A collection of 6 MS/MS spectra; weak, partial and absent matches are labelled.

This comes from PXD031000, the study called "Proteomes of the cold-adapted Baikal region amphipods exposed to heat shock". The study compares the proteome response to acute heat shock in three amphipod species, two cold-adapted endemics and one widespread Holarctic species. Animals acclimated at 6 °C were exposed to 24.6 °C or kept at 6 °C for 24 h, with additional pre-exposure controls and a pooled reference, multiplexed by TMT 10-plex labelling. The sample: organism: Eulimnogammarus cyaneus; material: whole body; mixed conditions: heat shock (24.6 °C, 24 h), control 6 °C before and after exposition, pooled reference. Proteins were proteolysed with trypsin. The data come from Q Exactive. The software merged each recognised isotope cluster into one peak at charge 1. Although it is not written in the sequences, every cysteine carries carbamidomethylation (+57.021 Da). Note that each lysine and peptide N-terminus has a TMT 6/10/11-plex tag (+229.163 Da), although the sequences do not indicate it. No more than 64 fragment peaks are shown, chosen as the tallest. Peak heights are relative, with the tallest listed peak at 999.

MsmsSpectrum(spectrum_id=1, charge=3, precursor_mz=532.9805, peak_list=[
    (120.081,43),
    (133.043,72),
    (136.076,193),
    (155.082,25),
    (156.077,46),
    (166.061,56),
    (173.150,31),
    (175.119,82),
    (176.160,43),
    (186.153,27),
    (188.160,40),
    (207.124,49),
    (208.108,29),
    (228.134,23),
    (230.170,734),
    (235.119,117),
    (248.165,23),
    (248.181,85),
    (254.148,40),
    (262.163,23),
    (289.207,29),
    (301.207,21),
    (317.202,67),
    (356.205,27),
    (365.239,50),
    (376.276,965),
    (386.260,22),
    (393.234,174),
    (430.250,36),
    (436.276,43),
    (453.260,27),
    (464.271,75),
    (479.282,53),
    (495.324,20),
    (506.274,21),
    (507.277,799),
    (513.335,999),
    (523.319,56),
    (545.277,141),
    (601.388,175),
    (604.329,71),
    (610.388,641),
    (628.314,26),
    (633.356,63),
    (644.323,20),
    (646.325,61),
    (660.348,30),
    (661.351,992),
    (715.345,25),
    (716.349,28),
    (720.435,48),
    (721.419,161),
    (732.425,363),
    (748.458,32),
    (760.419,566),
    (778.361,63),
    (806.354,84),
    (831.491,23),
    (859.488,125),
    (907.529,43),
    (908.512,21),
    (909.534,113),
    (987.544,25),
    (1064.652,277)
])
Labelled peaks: 513.335: y2+, 661.351: b4+, 376.276: y1+, 507.277: b2+, 230.170: tag ion, 610.388: y3+, 760.419: b5+, 732.425: a5+, 136.076: Y immonium, 393.234: b1+, 721.419: y4-NH3+, 859.488: b6+, 235.119: int(PH), 604.329: b3+, 633.356: a4+, 479.282: a2+, 365.239: a1+, 207.124: int(PH-CO), 720.435: y4-H2O+, 254.148: int(PGV), 155.082: int(PG), 987.544: b7+, 228.134: int(VQ), 831.491: a6+, 495.324: y2-H2O+, 644.323: b4-NH3+
Best candidate: YNPGVVQPHK
ID confidence: moderate

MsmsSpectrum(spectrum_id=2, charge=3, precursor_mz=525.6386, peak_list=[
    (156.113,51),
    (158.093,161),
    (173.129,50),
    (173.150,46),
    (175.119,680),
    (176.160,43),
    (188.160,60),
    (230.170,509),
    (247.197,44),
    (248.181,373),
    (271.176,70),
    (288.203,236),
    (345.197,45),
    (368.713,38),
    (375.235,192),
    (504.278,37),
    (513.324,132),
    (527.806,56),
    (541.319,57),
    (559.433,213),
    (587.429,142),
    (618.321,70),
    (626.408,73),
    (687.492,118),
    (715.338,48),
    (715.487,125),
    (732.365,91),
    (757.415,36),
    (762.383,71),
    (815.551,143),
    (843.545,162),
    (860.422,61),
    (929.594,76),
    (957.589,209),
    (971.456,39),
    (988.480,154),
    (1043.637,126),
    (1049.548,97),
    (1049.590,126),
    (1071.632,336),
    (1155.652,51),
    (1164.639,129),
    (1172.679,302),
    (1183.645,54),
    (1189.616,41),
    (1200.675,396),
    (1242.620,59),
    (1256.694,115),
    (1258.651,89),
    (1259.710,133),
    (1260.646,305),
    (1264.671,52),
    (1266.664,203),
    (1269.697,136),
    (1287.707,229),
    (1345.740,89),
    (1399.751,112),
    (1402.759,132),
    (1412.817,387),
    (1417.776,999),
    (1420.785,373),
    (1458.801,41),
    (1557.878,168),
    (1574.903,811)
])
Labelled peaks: 1574.903: prec+, 175.119: y1+, 230.170: tag ion, 1200.675: b6+, 1071.632: b5+, 1172.679: a6+, 288.203: y2+, 1287.707: b7+, 559.433: a1+, 957.589: b4+, 375.235: y3+, 843.545: b3+, 158.093: y1-NH3+, 988.480: y8+, 815.551: a3+, 587.429: b1+, 1269.697: b7-H2O+, 1259.710: a7+, 1043.637: a5+, 715.487: b2+, 687.492: a2+, 732.365: y6+, 929.594: a4+, 618.321: y5+, 271.176: y2-NH3+, 860.422: y7+, 527.806: b5-NH3++, 1183.645: b6-NH3+, 715.338: y6-NH3+, 971.456: y8-NH3+, 504.278: y4+
Best candidate: KQQNNESLR
ID confidence: very high
Mods: only the fixed ones
Elemental formula: C60[13C]8H117N19[15N]2O21
Share of listed intensity explained: 57%
Bonds covered: 8 of 8

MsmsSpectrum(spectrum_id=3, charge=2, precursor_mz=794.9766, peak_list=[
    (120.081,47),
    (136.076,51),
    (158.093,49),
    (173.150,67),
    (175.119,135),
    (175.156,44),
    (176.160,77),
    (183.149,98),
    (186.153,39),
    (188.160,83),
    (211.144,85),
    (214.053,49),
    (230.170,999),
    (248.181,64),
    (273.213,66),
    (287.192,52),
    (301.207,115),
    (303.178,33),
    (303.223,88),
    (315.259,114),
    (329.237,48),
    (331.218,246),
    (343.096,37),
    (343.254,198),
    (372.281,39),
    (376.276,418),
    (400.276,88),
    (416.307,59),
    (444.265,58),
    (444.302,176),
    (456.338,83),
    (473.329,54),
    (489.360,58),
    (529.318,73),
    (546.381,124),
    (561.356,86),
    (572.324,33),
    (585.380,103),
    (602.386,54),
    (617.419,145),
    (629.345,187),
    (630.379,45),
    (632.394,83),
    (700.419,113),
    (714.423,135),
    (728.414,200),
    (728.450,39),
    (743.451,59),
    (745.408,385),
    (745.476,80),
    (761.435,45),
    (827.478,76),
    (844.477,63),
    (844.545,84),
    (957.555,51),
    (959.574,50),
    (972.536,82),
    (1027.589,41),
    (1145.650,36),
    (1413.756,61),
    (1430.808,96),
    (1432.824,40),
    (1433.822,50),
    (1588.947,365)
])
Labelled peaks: 230.170: tag ion, 376.276: y1+, 343.254: b1+, 714.423: b4+, 315.259: a1+, 585.380: b3+, 561.356: y3+, 456.338: b2+, 632.394: y4+, 761.435: y5+, 1027.589: b7+
Best candidate: LLEELEAGQK isolated at M+1
ID confidence: very high
Mods: only the fixed ones
Elemental formula: C65[13C]8H124N14[15N]2O22
Share of listed intensity explained: 33%
Bonds covered: 8 of 9

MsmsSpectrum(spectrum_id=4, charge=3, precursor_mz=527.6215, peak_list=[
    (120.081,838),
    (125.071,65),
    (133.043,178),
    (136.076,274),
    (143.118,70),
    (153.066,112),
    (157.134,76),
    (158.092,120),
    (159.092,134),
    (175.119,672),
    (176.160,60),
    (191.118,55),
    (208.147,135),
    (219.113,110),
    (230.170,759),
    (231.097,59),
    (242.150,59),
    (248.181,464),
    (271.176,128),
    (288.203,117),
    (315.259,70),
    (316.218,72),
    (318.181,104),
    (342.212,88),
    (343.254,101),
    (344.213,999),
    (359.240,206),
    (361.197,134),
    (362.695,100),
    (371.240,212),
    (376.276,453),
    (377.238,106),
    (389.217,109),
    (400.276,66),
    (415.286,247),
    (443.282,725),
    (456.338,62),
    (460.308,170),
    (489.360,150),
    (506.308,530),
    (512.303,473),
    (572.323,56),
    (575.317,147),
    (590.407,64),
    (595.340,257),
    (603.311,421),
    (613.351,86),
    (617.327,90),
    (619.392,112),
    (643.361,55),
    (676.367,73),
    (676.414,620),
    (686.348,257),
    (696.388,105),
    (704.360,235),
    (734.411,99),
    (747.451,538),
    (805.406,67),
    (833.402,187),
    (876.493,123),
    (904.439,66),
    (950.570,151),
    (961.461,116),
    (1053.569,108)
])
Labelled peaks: 344.213: b1+, 120.081: F immonium, 230.170: tag ion, 443.282: b2+, 175.119: y1+, 676.414: y6+, 747.451: y7+, 506.308: y4+, 603.311: b3+, 686.348: b4-H2O+, 415.286: a2+, 704.360: b4+, 359.240: y3+, 833.402: b5+, 133.043: C(cam) immonium, 575.317: a3+, 271.176: y2-NH3+, 876.493: y8+, 158.092: y1-NH3+, 288.203: y2+, 961.461: b7+, 619.392: y5+, 219.113: int(FA), 389.217: int(AGLF), 318.181: int(GLF), 342.212: y3-NH3+, 676.367: a4+, 316.218: a1+, 805.406: a5+, 904.439: b6+, 231.097: int(TE), 242.150: int(AGL), 191.118: int(FA-CO)
Best candidate: NVCTEAGLFAIR isolated at M+1
ID confidence: very high
Mods: only the fixed ones
Elemental formula: C66[13C]4H115N18[15N]O20S
Share of listed intensity explained: 67%
Bonds covered: 11 of 11

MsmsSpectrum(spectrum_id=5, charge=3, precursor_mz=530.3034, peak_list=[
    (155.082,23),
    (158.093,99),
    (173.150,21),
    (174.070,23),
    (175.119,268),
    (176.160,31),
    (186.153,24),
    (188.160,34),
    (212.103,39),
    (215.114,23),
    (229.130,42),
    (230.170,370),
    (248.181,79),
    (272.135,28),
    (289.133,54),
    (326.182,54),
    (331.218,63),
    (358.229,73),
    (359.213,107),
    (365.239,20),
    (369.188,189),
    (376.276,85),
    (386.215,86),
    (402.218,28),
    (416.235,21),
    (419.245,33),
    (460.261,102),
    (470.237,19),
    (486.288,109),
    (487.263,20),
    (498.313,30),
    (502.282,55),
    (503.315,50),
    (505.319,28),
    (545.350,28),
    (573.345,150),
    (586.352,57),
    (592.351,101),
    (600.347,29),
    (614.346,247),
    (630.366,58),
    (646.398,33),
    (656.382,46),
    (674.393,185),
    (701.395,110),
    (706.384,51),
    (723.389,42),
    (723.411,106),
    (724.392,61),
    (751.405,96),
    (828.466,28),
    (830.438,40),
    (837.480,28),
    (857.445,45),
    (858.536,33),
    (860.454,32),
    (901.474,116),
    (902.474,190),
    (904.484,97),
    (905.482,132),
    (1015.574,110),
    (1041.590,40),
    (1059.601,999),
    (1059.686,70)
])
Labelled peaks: 230.170: tag ion, 614.346: b3+, 486.288: b2+, 723.411: a4+, 592.351: y3+, 751.405: b4+, 376.276: y1+, 358.229: b1+, 724.392: y4+ iso1, 586.352: a3+, 723.389: y4+, 505.319: y2+
Best candidate: QQQHIMSEK isolated at M+2
ID confidence: high
Mods: only the fixed ones
Elemental formula: C62[13C]8H117N17[15N]2O20S
Share of listed intensity explained: 24%
Bonds covered: 8 of 8

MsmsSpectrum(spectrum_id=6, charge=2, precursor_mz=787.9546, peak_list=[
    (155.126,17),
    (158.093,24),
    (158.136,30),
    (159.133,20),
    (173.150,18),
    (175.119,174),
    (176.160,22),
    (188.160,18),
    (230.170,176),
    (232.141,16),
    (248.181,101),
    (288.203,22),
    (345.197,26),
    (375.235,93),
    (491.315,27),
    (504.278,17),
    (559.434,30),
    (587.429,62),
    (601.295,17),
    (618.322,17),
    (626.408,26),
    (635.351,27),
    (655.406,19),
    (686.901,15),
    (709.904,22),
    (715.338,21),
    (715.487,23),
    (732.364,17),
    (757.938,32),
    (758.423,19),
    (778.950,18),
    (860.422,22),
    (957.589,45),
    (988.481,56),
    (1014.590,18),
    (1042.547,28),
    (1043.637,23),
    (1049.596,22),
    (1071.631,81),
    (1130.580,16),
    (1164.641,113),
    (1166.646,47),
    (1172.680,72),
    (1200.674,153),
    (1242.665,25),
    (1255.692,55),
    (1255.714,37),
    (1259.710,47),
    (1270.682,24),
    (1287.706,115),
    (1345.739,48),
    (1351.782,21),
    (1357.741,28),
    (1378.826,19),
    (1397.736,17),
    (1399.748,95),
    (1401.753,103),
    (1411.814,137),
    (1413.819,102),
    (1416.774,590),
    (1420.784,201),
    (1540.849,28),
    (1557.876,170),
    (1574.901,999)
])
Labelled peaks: 1574.901: prec+, 230.170: tag ion, 175.119: y1+, 1200.674: b6+, 1287.706: b7+, 375.235: y3+, 1071.631: b5+, 1172.680: a6+, 587.429: b1+, 988.481: y8+, 1259.710: a7+, 957.589: b4+, 559.434: a1+, 635.351: b7-H2O++, 1270.682: b7-NH3+, 158.093: y1-NH3+, 715.487: b2+, 1043.637: a5+, 860.422: y7+, 288.203: y2+, 715.338: y6-NH3+, 778.950: prec-H2O++, 618.322: y5+, 504.278: y4+, 732.364: y6+, 601.295: y5-NH3+
Best candidate: KQQNNESLR
ID confidence: very high
Mods: only the fixed ones
Elemental formula: C60[13C]8H117N19[15N]2O21
Share of listed intensity explained: 50%
Bonds covered: 8 of 8